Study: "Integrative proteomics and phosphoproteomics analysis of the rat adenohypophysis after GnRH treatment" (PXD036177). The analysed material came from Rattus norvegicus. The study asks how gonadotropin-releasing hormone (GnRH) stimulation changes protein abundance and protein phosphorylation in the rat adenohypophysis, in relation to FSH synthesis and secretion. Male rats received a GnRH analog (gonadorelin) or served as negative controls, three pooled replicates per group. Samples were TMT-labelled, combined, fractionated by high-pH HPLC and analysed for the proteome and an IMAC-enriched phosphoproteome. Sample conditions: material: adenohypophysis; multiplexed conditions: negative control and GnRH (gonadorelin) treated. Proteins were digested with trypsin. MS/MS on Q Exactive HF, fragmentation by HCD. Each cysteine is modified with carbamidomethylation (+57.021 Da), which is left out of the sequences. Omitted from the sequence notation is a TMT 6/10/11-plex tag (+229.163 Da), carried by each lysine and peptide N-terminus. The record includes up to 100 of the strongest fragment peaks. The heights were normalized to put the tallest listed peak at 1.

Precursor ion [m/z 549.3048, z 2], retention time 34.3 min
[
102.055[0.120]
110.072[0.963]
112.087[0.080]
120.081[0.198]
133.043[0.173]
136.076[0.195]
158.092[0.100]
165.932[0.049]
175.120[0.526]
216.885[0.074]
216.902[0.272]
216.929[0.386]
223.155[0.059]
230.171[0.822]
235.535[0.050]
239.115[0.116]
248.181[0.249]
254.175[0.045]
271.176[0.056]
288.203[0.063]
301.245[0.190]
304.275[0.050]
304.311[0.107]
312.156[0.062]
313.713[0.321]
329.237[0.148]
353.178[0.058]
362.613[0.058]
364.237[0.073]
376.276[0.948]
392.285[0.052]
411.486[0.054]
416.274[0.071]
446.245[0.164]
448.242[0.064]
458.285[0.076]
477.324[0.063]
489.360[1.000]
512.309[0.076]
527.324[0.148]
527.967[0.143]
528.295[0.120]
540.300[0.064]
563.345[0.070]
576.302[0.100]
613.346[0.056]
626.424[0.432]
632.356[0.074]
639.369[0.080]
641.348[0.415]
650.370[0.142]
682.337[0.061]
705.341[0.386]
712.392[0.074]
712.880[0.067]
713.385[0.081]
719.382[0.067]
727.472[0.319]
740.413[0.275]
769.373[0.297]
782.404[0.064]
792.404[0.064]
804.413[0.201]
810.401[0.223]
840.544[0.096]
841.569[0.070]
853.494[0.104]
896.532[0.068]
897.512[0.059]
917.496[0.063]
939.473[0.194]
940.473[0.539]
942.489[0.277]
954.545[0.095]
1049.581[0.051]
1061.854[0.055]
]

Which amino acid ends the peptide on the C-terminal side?
Arginine (R).

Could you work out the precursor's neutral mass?
1096.595 Da = 2 × (m/z − 1.00728).

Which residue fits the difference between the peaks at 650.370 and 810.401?
Gap of 160.031 observed, consistent with residue mass 160.031 for cysteine (C) with carbamidomethylation.

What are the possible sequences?
VSFSCLR
Certainty: 99%

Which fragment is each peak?
112.087 immonium R-NH3
120.081 immonium F
133.043 immonium C(cam)
158.092 y(1)-NH3
175.120 y(1)
230.171 whole tag
271.176 y(2)-NH3
288.203 y(2)
301.245 a(1)
329.237 b(1)
416.274 b(2)
448.242 y(3)
540.300 precursor-H2O++
563.345 b(3)
632.356 b(4)-H2O
650.370 b(4)
682.337 y(5)
769.373 y(6)
792.404 b(5)-H2O
810.401 b(5)

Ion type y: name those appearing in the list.
y1, y2, y3, y5 and y6.